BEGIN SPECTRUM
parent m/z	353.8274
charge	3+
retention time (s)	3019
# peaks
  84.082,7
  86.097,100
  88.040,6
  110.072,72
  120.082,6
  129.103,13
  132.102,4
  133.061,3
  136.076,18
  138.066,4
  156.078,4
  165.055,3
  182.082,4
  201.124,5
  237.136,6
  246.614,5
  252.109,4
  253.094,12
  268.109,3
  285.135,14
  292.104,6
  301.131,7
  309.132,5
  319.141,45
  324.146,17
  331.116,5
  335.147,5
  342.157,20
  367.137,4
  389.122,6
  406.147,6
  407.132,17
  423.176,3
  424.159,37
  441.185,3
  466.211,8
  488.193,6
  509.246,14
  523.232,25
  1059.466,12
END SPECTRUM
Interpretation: GNHDIGFHY
Conf.: firm
Modifications: none; Calculated monoisotopic mass: 1058.4570 Da; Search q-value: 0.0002; Taxon: Homo sapiens; Order not fixed by the main ion series: G1-H3
Ion assignments:
L/I immonium 86.097
D immonium 88.040
H immonium 110.072
F immonium 120.082
Y immonium 136.076
y1 182.082
int NH 252.109
int HD 253.094
int FH 285.135
b3-NH3 292.104
y2-H2O 301.131
b3 309.132
y2 319.141
int GFH 342.157
int NHD 367.137
b4-H2O 406.147
b4-NH3 407.132
b4 424.159
y3 466.211
y4 523.232
precursor 1059.466

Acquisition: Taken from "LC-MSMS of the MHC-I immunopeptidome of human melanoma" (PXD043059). The material is from Homo sapiens. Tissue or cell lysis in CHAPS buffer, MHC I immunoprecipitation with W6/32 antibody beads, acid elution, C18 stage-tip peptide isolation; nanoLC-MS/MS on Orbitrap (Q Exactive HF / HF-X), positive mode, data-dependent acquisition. Experimental condition: extract: MHC class I immunoprecipitated peptides. Digestion enzyme: none used.